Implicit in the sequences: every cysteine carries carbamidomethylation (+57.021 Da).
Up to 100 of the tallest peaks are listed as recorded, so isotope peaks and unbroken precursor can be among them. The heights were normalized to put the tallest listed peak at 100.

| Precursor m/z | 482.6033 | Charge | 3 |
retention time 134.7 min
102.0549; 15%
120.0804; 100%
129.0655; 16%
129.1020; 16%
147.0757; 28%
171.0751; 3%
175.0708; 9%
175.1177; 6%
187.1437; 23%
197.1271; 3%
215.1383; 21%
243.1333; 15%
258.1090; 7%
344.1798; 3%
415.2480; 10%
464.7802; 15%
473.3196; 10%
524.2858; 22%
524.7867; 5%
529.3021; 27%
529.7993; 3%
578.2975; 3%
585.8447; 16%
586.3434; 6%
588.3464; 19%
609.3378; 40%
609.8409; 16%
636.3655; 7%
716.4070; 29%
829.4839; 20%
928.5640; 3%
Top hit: SSTLEVIQDAVRK
Conf.: 0.99
Elemental formula: C61H108N18O22; Theoretical neutral mass: 1444.7886 Da; Share of listed intensity explained: 59%; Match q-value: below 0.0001; Protein match: DNA-binding response regulator (PP_1635, Q88MD8); Protein positions: 109-121; Organism: Pseudomonas putida; Measured neutral mass: 1444.788 Da; Order taken from the database: A10-K13
Ions assigned: 102.0549 (immonium E); 129.1020 (y1-H2O); 147.0757 (a2); 175.0708 (b2); 187.1437 (internal TL-CO); 197.1271 (internal TL-H2O); 215.1383 (internal TL); 243.1333 (internal LE); 258.1090 (b3-H2O); 344.1798 (internal TLE); 415.2480 (y7²⁺); 464.7802 (y8²⁺); 473.3196 (y4); 529.3021 (y9²⁺); 529.7993 (y9²⁺ iso1); 585.8447 (y10²⁺); 586.3434 (y10²⁺ iso1); 588.3464 (y5); 636.3655 (y11²⁺); 716.4070 (y6); 829.4839 (y7); 928.5640 (y8)

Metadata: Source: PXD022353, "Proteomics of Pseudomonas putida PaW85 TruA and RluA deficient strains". Origin (species): Pseudomonas putida KT2440. The sample was digested using trypsin. Acquisition instrument: LTQ Orbitrap XL.